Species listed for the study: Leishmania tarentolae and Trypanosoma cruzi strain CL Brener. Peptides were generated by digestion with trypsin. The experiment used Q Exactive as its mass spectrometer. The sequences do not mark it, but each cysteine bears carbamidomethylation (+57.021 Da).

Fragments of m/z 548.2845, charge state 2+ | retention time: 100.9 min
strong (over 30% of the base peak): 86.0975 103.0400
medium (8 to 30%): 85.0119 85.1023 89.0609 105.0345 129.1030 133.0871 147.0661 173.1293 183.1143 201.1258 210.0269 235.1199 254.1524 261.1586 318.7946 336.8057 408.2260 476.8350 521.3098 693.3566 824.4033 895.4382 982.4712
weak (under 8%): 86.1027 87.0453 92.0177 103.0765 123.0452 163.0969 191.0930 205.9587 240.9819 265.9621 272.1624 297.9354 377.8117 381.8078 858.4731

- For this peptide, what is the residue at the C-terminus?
  Lysine, K.

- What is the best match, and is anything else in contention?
  1. ISAMGDLFNK (0.90)

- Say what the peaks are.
  y2	261.1586
y3	408.2260
y4	521.3098
y6	693.3566
y7	824.4033
y8	895.4382
y9	982.4712
b2	201.1258
b3	272.1624
y1-H2O	129.1030
b2-H2O	183.1143
b3-H2O	254.1524
a2	173.1293
imm. L/I	86.0975

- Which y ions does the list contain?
  y2, y3, y4, y6, y7, y8 and y9.